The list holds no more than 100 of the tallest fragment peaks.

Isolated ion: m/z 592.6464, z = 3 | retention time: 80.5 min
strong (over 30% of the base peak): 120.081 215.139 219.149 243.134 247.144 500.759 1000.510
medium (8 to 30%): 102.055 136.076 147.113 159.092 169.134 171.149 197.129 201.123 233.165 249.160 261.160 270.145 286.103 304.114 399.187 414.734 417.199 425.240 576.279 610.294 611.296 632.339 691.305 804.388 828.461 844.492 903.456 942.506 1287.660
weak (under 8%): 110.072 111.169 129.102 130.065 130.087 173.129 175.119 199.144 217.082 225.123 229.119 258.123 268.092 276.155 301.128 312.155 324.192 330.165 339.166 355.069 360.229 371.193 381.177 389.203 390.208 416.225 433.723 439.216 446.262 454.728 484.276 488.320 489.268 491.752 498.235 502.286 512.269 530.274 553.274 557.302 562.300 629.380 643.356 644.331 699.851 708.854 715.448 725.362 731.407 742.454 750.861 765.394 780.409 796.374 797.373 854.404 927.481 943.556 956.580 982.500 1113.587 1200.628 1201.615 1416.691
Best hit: VFIESSLPVIDHYEK
Match confidence: 99%
Modifications: none
Formula: C83H126N18O25
Mass error: +1.8 ppm
Matched intensity: 63%
Cleavages seen: 12 of 14
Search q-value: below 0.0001
Protein match: UMP-CMP kinase (AXG93_2265s1060, A0A176WCD6)
Observed mass: 1774.917 Da
Order not shown by the fragments: V1-F2
Peak identities: 102.055: immonium E | 110.072: immonium H | 120.081: immonium F | 129.102: y1-18 | 130.065: y2-17^2 | 130.087: y1-17 | 136.076: immonium Y | 147.113: y1 | 169.134: PV-28 internal | 173.129: SL-28 internal | 197.129: PV internal | 201.123: SL internal | 217.082: ES internal | 219.149: a2 | 229.119: ID internal | 233.165: FI-28 internal | 247.144: b2 | 261.160: FI internal | 276.155: y2 | 286.103: ESS-18 internal | 301.128: HY internal | 304.114: ESS internal | 312.155: IES-18 internal | 330.165: IES internal | 360.229: b3 | 417.199: IESS internal | 425.240: PVID internal | 439.216: y3 | 489.268: b4 | 491.752: y8-18^2 | 500.759: y8^2 | 557.302: y9^2 | 562.300: PVIDH internal | 576.279: y4 | 644.331: y11^2 | 691.305: y5 | 699.851: y12-18^2 | 708.854: y12^2 | 725.362: PVIDHY internal | 765.394: y13^2 | 804.388: y6 | 903.456: y7 | 982.500: y8-18 | 1000.510: y8 | 1113.587: y9 | 1287.660: y11 | 1416.691: y12
Probably mixed in: ELNPVWDLAK (2+, m/z 592.82): 243.134: b2 | 446.262: y4 | 632.339: y5 | 731.407: y6 | 828.461: y7 | 854.404: b7 | 942.506: y8

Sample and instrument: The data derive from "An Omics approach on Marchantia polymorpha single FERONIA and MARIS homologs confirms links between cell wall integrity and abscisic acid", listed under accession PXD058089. Sample origin: Marchantia polymorpha. Conditions of this sample: run type: fraction series; material: thallus with rhizoids; pooled conditions: Tak-1, Tak-2, Mpfer-1, Mpmri-1; extract: strong cation exchange fractionation; fraction: SCX fraction 8. Enzyme used for proteolysis: trypsin. Fragment spectra were generated by HCD and measured on Q Exactive Plus.